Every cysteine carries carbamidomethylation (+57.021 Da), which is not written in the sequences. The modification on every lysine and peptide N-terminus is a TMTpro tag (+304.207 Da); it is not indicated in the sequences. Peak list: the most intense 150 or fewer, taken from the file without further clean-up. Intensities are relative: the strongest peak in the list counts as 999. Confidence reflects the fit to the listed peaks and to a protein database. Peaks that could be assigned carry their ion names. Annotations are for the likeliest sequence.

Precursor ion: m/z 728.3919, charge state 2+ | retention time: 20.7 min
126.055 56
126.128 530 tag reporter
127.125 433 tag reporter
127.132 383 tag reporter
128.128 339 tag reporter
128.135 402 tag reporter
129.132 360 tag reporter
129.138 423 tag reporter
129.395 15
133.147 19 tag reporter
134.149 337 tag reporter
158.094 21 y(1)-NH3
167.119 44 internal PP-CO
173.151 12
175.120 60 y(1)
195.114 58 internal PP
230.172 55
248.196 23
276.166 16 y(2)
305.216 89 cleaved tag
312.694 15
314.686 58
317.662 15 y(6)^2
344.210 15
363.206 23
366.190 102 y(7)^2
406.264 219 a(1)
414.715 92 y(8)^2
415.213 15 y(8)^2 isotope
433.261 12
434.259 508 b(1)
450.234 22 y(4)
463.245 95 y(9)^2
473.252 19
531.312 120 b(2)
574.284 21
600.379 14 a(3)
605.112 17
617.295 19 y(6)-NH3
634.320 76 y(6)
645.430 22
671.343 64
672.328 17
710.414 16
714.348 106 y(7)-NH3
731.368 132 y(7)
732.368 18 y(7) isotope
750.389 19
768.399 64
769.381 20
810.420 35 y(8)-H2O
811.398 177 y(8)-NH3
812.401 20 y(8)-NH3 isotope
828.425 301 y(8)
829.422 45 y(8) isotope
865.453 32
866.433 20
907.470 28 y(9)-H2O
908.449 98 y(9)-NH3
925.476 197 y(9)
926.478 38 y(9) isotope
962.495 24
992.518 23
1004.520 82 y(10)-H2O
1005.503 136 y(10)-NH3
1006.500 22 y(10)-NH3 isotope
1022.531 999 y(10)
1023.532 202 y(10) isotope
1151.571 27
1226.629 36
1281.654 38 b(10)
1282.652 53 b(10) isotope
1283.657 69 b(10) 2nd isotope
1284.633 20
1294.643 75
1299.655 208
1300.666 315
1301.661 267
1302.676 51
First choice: EPPPPPSSSTR 99%
Molecular formula: C57[13C]7H103N15[15N]2O21 | Monoisotopic mass: 1454.7690 Da | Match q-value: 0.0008 | Protein: Inositol polyphosphate 5-phosphatase OCRL (Ocrl, Q6NVF0) | Precursor neutral mass: 1454.769 Da | Stretches of unproven order: P6-S7

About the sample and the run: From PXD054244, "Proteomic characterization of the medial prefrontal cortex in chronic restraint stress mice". Sampled organism(s): Mus musculus. The enzyme used for digestion was trypsin. The instrument was Orbitrap Fusion Lumos.